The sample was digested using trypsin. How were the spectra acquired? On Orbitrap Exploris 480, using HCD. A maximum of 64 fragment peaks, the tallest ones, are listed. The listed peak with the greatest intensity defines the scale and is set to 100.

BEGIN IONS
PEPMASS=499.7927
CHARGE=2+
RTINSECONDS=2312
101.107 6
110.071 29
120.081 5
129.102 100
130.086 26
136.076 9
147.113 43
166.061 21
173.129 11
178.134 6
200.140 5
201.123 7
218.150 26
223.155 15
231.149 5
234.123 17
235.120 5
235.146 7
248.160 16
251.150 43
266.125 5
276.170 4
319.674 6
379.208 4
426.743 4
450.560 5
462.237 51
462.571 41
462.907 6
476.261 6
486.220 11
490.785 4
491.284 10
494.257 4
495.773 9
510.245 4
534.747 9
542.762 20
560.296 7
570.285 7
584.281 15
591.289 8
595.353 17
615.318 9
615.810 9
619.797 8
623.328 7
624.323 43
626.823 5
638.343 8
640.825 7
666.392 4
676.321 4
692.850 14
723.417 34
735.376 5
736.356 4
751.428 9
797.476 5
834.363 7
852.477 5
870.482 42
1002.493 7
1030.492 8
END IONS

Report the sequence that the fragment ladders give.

In neutral form, the 2+ precursor at m/z 499.7927 has a mass of 997.571 Da.

Stepping through the y ions from the C-terminus, beginning from water plus a proton (19.018):
y1 147.113: +128.095 = K
y2 248.160: +101.047 = T
y? 595.353: +347.193 = a stretch of undetermined residues
y? 666.392: +71.039 = A
y? 723.417: +57.025 = G
y? 870.482: +147.065 = F
From the end of the y ladder to the whole peptide (MH+): 128.10 = K

From the N-terminus, the b series, with one proton (1.007) as its origin:
b2 276.170: +275.163 = a gap that may be F + K (this step gives no order)
b? 638.343: +362.173 = a stretch of undetermined residues
b? 751.428: +113.085 = L/I
b? 852.477: +101.049 = T
Last b ion to whole peptide (MH+, less water): 128.09 = K

From b 638.343, y 595.353 and the neutral mass: 234.11 = a gap that may be A + Y, or F + S, or H + P (this step gives no order)

These steps get as far as KFGA[234.11 Da]LTK, leaving the gaps open. Leu and Ile weigh the same, so both are written L.

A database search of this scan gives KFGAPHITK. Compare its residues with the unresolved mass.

PH accounts for the 234.11 gap (calc. 234.112).
The whole peptide comes to 997.571 Da, against 997.571 measured.

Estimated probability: 99%
Marked peaks:
101.107 a1+
110.071 imm(H)
120.081 imm(F)
129.102 y1-H2O+
130.086 y1-NH3+
147.113 y1+
248.160 y2+
276.170 b2+
319.674 b6++
426.743 b8++
490.785 parent-H2O++
491.284 parent-NH3++
595.353 y5+
638.343 b6+
666.392 y6+
723.417 y7+
751.428 b7+
852.477 b8+
870.482 y8+